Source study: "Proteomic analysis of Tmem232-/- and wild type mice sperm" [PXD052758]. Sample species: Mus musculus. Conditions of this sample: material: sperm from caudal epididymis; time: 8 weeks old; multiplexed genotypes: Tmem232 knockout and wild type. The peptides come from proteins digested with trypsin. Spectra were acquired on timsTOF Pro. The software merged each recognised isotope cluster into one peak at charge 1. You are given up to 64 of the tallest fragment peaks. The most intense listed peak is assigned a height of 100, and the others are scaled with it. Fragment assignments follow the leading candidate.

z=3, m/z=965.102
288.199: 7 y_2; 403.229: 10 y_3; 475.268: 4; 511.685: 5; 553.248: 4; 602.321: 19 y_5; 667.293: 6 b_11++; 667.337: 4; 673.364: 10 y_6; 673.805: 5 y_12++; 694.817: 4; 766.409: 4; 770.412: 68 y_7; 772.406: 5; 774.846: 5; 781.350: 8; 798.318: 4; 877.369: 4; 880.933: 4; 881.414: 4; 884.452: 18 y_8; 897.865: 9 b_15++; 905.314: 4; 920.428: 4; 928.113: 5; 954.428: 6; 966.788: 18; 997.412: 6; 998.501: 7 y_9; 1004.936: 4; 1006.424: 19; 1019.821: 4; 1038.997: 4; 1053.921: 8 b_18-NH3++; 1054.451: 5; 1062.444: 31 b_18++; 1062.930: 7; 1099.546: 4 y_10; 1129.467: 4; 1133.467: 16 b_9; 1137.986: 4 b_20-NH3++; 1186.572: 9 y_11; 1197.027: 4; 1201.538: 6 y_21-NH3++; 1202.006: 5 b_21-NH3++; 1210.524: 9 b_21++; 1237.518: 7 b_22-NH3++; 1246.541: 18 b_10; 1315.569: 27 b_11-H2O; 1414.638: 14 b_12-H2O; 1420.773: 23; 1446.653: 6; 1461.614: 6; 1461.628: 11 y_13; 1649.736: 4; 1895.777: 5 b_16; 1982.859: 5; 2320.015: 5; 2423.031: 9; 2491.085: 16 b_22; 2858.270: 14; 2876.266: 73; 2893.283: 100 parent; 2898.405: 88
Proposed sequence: GQC[Carbamidomethyl]EKC[Carbamidomethyl]QEILSVDC[Carbamidomethyl]STNNPAQAN[Deamidated]LR (high, 98%)
Chemical formula: C114H189N37O45S3; Matched intensity: 54%; From protein: Clusterin (Clu, Q06890); Species: Mus musculus